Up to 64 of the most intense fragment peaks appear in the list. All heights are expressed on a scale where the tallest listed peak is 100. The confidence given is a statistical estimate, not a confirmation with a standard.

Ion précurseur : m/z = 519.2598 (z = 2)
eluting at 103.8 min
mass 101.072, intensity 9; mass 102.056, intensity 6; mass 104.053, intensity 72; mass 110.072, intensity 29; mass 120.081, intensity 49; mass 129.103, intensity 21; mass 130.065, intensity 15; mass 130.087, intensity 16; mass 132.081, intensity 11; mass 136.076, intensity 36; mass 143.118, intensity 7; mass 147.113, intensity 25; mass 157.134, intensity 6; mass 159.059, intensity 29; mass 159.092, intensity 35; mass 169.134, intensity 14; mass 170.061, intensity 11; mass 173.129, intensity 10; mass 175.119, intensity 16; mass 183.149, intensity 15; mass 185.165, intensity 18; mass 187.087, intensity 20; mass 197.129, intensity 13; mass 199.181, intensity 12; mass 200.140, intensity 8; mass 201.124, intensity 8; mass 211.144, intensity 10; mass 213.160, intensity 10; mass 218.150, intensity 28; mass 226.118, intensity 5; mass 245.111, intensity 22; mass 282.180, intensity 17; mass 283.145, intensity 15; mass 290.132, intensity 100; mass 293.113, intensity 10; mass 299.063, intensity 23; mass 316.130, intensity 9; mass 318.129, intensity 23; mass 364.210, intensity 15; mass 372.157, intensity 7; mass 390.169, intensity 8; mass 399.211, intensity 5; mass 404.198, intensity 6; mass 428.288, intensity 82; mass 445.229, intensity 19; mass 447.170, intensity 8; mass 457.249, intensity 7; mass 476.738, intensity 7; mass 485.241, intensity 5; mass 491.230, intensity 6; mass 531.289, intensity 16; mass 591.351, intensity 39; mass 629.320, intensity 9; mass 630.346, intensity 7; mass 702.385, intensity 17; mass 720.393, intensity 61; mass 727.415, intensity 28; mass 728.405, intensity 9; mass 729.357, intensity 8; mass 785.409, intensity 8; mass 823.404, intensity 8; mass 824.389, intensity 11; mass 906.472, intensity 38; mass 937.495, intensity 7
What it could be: {"MWEYPIAK": "near certain"}
Molecular formula: C50H72N10O12S; Monoisotopic mass: 1036.5052 Da; Error: -0.1 ppm; Intensity explained: 59%; Cleavages seen: 6 of 7; Observed mass: 1036.505 Da; Order not shown by the fragments: P5-I6
Ion assignments: 147.113: y1 | 218.150: y2 | 428.288: y4 | 591.351: y5 | 720.393: y6 | 906.472: y7 | 318.129: b2 | 447.170: b3 | 129.103: y1-H2O | 130.087: y1-NH3 | 200.140: y2-H2O | 201.124: y2-NH3 | 702.385: y6-H2O | 445.229: y7-NH3 2+ | 290.132: a2 | 183.149: internal PI-CO | 211.144: internal PI | 282.180: internal PIA | 293.113: internal EY | 316.130: internal WE | 372.157: internal EYP-H2O | 390.169: internal EYP | 102.056: immonium E | 104.053: immonium M | 136.076: immonium Y | 159.092: immonium W

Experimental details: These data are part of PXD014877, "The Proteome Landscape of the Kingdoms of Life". The enzyme used for digestion was trypsin. Which instrument and fragmentation? Q Exactive and HCD.